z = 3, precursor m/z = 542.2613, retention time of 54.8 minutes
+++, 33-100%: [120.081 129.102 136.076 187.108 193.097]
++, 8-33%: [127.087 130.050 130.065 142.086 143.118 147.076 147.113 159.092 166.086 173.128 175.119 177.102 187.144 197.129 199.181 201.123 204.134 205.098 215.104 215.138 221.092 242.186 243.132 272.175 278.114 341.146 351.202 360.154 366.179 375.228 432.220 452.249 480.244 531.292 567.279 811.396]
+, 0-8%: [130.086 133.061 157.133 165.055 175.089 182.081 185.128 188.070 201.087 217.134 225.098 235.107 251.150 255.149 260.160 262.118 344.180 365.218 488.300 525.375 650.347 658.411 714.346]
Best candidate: DVDLHSFPFDTFGK (very likely, 95%)
PTMs: none; Molecular formula: C76H105N17O23; Error: +3.2 ppm; Bonds covered: 8 of 13; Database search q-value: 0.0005; Source protein: Carnitine O-palmitoyltransferase 1, liver isoform (Cpt1a, P97742); Position in protein: 543-556; Neutral mass: 1623.762 Da; Peptide ends: one end was not made by the enzyme; Order not shown by the fragments: D1-V2, D3-F7
Peak assignments: y1 +K 147.113, y2 +G 204.134, y3 +F 351.202, y4 +T 452.249, y5 +D 567.279, y6 +F 714.346, y7 +P 811.396, b2 +DV 215.104, y1-H2O 129.102, y1-NH3 130.086, a2 187.108, internal PFD 360.154, internal DLH 366.179, Imm-F 120.081

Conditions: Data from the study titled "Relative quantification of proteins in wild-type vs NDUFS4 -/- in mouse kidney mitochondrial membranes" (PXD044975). Sample: Mus musculus. The proteins had been digested by trypsin. Instrument: Q Exactive HF; fragmentation: HCD.